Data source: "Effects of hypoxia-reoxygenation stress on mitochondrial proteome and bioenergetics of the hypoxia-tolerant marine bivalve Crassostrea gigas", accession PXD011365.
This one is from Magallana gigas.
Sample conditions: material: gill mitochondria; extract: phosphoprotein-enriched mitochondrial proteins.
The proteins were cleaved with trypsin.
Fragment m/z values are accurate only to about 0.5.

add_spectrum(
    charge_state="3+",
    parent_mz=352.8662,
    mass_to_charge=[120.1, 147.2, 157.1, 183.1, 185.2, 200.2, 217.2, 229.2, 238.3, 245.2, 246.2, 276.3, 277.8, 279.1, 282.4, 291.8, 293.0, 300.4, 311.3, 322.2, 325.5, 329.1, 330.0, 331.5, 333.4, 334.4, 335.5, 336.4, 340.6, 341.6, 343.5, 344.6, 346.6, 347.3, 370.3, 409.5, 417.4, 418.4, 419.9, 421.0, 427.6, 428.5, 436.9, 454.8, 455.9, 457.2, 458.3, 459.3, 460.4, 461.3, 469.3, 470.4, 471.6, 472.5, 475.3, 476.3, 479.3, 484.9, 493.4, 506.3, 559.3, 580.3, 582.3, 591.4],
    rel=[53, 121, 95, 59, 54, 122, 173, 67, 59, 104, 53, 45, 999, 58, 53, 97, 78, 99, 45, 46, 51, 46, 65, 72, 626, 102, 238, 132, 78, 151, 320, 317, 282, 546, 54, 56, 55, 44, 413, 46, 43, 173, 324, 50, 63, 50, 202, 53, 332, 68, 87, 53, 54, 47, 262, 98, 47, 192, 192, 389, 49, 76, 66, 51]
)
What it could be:
- AIHFIQAEK: very high, 99%
Modifications: none | Calculated monoisotopic mass: 1055.5764 Da | Intensity explained: 20% | Bonds covered: 7 of 8
Assigned peaks: {"y7^2": 436.9, "y4": 475.3, "y4-NH3": 458.3, "y8^2": 493.4, "y1": 147.2, "y4 M+1": 476.3, "b5^2 or y7^3": 291.8, "a2": 157.1, "b4": 469.3, "b5": 582.3, "b2": 185.2, "y4-NH3 M+1": 459.3, "immonium F": 120.1, "b3": 322.2, "y2": 276.3}